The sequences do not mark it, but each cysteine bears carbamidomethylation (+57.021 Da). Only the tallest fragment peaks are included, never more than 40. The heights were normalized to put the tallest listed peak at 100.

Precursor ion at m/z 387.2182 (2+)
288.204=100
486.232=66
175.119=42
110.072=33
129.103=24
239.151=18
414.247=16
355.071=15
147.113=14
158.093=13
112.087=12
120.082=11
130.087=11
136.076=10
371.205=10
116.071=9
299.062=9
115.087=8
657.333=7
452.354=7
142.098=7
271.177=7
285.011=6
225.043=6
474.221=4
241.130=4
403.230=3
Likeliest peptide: KNAGDLR
Confidence in the match: 85%
Alternative assignments: nothing close
Chemical formula: C31H56N12O11; Precursor mass error: +3.5 ppm; Explained intensity: 54%; Bond coverage: 3 of 6; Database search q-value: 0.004; Cleavage: one end was not made by the enzyme
What each peak is: 112.087 is immonium R-NH3 | 158.093 is y1-NH3 | 175.119 is y1 | 271.177 is y2-NH3 | 288.204 is y2 | 371.205 is b4 | 403.230 is y3 | 486.232 is b5

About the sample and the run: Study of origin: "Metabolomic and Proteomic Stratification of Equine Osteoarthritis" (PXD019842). Origin (species): Equus caballus. Synovial fluid from horses with varying osteoarthritis severity was analysed by label-free proteomics, both native and after ProteoMiner depletion. The study aims to find protein markers that stratify osteoarthritis severity. Sample conditions: material: synovial fluid; extract: ProteoMiner depleted. The peptides come from proteins digested with trypsin. Note that the instrument was Q Exactive.